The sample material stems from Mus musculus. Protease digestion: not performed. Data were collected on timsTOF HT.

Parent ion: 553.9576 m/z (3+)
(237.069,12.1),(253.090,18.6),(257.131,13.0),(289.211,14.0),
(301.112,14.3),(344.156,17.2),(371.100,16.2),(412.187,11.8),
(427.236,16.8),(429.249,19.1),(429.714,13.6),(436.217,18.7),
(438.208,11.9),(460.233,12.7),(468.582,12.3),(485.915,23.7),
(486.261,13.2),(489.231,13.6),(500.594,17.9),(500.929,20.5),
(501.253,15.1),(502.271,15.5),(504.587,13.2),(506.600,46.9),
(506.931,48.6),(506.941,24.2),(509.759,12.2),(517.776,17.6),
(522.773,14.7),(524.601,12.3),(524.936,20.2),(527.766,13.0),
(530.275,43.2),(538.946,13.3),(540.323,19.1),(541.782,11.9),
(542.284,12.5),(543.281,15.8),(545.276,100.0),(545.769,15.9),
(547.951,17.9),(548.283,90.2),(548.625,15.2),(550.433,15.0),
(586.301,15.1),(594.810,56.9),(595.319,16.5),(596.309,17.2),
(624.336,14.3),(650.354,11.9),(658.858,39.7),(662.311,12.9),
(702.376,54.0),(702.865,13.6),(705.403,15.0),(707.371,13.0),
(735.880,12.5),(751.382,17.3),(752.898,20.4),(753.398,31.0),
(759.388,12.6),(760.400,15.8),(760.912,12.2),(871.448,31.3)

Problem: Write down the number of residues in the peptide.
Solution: It has 16 residues.

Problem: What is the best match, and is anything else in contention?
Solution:
  AANSKVAFSAVRSTNH (confident, 99%)

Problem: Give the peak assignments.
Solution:
253.090,y2-NH3
344.156,b4
429.249,internal NSKV
436.217,y8++
468.582,y13+++
501.253,y9-NH3++
506.600,y14+++
506.931,y14+++ 13C
509.759,y9++
530.275,y15+++
545.276,y10++
547.951,parent-H2O+++
548.283,parent-NH3+++
586.301,y11-NH3++
594.810,y11++
650.354,y12-NH3++
658.858,y12++
702.376,y13++
752.898,b15++
753.398,b15++ 13C
759.388,y14++
871.448,y8